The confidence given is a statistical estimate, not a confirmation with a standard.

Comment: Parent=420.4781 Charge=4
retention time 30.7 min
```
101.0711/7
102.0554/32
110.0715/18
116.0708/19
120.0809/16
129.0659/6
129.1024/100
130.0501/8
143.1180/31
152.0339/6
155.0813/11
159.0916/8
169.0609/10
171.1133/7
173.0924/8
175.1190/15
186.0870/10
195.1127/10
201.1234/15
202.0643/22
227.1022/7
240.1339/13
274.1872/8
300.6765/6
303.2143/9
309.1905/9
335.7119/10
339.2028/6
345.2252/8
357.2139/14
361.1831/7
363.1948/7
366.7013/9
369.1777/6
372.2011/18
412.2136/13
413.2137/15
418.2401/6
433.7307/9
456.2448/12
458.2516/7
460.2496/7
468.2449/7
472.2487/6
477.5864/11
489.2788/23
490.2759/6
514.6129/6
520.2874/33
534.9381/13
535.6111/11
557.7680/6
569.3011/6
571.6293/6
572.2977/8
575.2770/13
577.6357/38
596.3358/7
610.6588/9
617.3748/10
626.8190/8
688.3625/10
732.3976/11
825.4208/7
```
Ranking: {"GQLKDAQLHLDDAVR": "99%"}
Chemical formula: C71H119N23O24
Mass error: +2.1 ppm
Intensity explained: 17%
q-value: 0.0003
Order taken from the database: G1-Q2, L3-K4, A6-L8
Fragment assignments: [(101.0711, "imm Q"), (110.0715, "imm H"), (169.0609, "b2-NH3"), (175.1190, "y1"), (186.0870, "b2"), (274.1872, "y2"), (345.2252, "y3"), (413.2137, "y7 2+"), (460.2496, "y4"), (569.3011, "y10 2+"), (575.2770, "y5"), (626.8190, "y11 2+"), (688.3625, "y6"), (825.4208, "y7")]

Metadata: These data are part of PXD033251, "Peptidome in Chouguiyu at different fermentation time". Taxonomy: Siniperca chuatsi. Prep note: protease digestion skipped. Instrument and fragmentation method: Q Exactive HF, HCD.